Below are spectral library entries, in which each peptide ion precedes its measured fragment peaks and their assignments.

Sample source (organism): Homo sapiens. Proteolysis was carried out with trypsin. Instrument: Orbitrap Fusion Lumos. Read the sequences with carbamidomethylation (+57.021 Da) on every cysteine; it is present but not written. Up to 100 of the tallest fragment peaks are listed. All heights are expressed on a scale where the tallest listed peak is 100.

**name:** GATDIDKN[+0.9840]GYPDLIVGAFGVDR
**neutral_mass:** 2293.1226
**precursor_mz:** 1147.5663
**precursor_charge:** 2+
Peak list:
175.118/13 (y1);
178.215/49;
195.113/8;
277.419/7;
291.997/9;
345.139/23 (b4);
473.672/10;
573.246/10 (b6);
593.304/11 (y5);
664.339/10 (y6);
721.363/28 (y7);
816.369/22 (b8);
820.436/24 (y8);
861.436/12 (y16²⁺);
933.513/13 (y9);
1008.448/14;
1036.456/24 (b10);
1046.593/37 (y10);
1083.541/11 (y20²⁺);
1129.586/12;
1138.536/11;
1248.521/12 (b12);
1258.674/100 (y12);
1421.731/14 (y13);
1464.873/12;
1478.769/37 (y14);
1593.787/22 (y15);
1594.771/24;
1684.970/10;
1836.897/17 (y17)
END
Match confidence: almost certain, 99%

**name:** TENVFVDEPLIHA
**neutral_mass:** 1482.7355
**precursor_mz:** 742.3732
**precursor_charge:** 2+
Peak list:
129.102/39;
130.064/11;
132.080/11;
136.075/24;
141.102/12;
157.134/10;
159.091/17;
169.097/10;
169.827/8;
175.118/13;
177.587/9;
178.064/11;
178.216/37;
185.165/10;
186.123/65;
187.085/19;
203.102/34 (a2);
211.144/11;
213.159/10;
214.118/17;
215.138/39;
225.123/13;
226.083/11;
227.113/79 (y2);
231.097/79 (b2);
243.133/43;
244.093/13;
246.123/44;
249.599/10;
274.119/32;
283.177/20;
324.230/16;
340.197/28 (y3);
342.202/14;
345.140/100 (b3);
361.188/12 (internal NVF);
398.205/13;
404.226/11;
414.271/11;
416.211/22 (a4);
444.207/22 (b4);
452.462/10;
546.255/16;
550.336/39 (y5);
567.274/11;
568.297/14;
649.070/11;
679.385/19;
682.303/22;
794.406/33 (y7);
804.434/13;
838.408/12;
845.368/27;
854.480/11;
893.469/52 (y8);
951.466/14;
958.458/35;
1029.490/34;
1030.476/18;
1040.539/83 (y9);
1139.590/12;
1142.567/27
END
Match confidence: almost certain, 99%

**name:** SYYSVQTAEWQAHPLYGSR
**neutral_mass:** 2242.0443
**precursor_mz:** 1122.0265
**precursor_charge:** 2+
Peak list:
204.086/12;
223.107/32 (a2);
230.111/15 (internal QT);
241.551/14;
251.102/36 (b2);
287.630/15;
319.172/28 (y3);
451.862/18;
482.242/19 (y4);
483.185/40 (b4-H2O);
692.373/100 (y6);
829.433/47 (y7);
900.469/31 (y8);
1028.544/18 (y9);
1029.525/21;
1042.604/19;
1114.025/26;
1214.600/40 (y10);
1215.606/41 (y10 isotope);
1343.633/40 (y11);
1380.783/22;
1381.773/32;
1414.688/32 (y12);
1415.668/40;
1515.719/52 (y13);
1643.787/42 (y14);
1873.688/20
END
Match confidence: almost certain, 99%

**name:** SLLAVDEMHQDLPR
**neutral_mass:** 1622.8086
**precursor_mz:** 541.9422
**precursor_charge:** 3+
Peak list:
136.076/9;
140.896/2;
141.102/5;
141.925/2;
143.118/11 (internal AV-CO);
147.113/6;
150.432/2;
157.096/2;
157.133/13 (internal LA-CO);
158.092/4 (y1-NH3);
159.078/3;
159.091/17;
169.097/3;
169.133/3;
170.060/16;
171.113/3 (internal AV);
173.128/100 (a2);
175.119/14 (y1);
178.215/7;
181.097/3;
183.149/4;
185.128/13 (internal LA);
185.165/3;
197.127/3;
201.123/38 (b2);
204.114/4;
218.151/3;
228.429/2;
230.078/6;
245.077/6 (internal DE);
255.145/5 (y2-NH3);
260.198/3;
267.150/33;
272.173/20 (y2);
283.145/3;
286.139/4 (internal AVD);
295.145/9;
298.118/5;
305.162/5;
314.208/10 (b3);
344.145/5 (internal VDE);
371.213/3;
376.120/3 (internal DEM);
383.205/13 (y6²⁺);
385.257/30 (y3);
394.708/13;
415.182/4 (internal AVDE);
418.055/2;
427.266/12;
442.280/10;
448.723/8 (y7²⁺);
449.219/3;
487.330/3;
498.765/3;
500.285/12 (y4);
504.242/4 (y8-H2O²⁺);
512.632/3;
513.245/5 (y8²⁺);
525.275/4;
527.357/5;
536.601/3;
555.365/5;
570.762/18 (y9²⁺);
591.203/3;
610.322/3 (y5-H2O);
611.313/3 (y5-NH3);
614.375/4;
616.372/4;
620.302/30 (y10²⁺);
628.344/25 (y5);
643.392/5;
647.299/4 (y11-NH3²⁺);
654.435/7;
655.814/25 (y11²⁺);
658.391/12;
691.353/7;
712.359/21 (y12²⁺);
756.476/4;
765.405/35 (y6);
769.462/26;
779.425/7;
784.427/7;
788.409/19;
789.429/36;
796.378/3;
853.528/10;
880.493/16;
896.445/16 (y7);
897.462/7;
899.464/5;
936.495/6;
1025.484/10 (y8);
1039.465/7;
1140.520/22 (y9);
1239.582/6 (b11)
END
Match confidence: almost certain, 99%